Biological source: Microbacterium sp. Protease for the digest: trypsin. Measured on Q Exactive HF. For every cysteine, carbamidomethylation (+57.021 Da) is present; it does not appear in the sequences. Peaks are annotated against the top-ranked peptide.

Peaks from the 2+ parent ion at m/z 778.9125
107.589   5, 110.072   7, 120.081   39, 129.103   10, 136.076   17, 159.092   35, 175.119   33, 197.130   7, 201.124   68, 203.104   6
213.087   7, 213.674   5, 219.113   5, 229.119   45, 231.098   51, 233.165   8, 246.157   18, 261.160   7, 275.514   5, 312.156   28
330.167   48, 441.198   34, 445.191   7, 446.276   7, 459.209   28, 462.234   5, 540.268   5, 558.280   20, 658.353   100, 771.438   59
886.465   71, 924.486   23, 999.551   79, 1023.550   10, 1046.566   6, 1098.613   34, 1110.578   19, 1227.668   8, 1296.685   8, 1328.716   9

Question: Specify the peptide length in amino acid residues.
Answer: 14 residues long.

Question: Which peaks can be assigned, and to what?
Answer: 175.119 (y1) | 197.130 (int(PV)) | 201.124 (a2) | 203.104 (int(TE-28)) | 213.087 (int(TE-18)) | 229.119 (b2) | 231.098 (int(TE)) | 246.157 (y2) | 312.156 (b3-18) | 330.167 (b3) | 441.198 (b4-18) | 459.209 (b4) | 462.234 (y4) | 540.268 (b5-18) | 558.280 (b5) | 658.353 (y6) | 771.438 (y7) | 886.465 (y8) | 999.551 (y9) | 1098.613 (y10) | 1227.668 (y11) | 1328.716 (y12)

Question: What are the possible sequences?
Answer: DITEVLDLPVSEAR 99%

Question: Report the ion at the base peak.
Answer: The peak at m/z 658.353 belongs to y6, i.e. the last 6 residues (PVSEAR), charge 1+.

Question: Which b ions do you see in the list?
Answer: b2, b3, b4 and b5.